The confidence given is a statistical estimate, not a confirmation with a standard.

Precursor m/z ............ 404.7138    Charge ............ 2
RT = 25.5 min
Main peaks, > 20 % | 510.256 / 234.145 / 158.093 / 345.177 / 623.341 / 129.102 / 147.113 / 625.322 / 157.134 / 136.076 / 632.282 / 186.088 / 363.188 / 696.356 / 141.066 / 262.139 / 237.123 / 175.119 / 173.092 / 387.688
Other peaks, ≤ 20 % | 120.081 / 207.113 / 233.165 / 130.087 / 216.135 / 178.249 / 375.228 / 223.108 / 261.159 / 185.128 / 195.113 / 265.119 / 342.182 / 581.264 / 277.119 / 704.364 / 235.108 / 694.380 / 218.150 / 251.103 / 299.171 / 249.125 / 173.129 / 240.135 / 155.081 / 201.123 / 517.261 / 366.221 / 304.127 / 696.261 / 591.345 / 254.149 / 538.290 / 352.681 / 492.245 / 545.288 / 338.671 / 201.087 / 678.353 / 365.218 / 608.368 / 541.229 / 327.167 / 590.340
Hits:
- NALFESK	0.99
Modified residues: none | Formula: C36H57N9O12 | Calculated mass: 807.4127 Da | Error: +0.5 ppm | Backbone bonds with an ion: 6 of 6 | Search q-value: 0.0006 | Measured neutral mass: 807.413 Da | Residues whose order the peaks leave open: none
Fragment ions: 147.11 (y(1) +K), 234.15 (y(2) +S), 363.19 (y(3) +E), 510.26 (y(4) +F), 623.34 (y(5) +L), 694.38 (y(6) +A), 186.09 (b(2) +NA), 299.17 (b(3) +L), 129.10 (y(1)-H2O), 130.09 (y(1)-NH3), 216.14 (y(2)-H2O), 345.18 (y(3)-H2O), 492.25 (y(4)-H2O), 158.09 (a(2)), 157.13 (internal AL-CO), 185.13 (internal AL), 233.17 (internal LF-CO), 249.13 (internal FE-CO), 261.16 (internal LF), 277.12 (internal FE), 120.08 (immonium F)

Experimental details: Source species: Moorella thermoacetica ATCC 39073. Sample details: strain: ATCC 39073. The enzyme used for digestion was trypsin. Instrument = Orbitrap Fusion Lumos; fragmentation = HCD.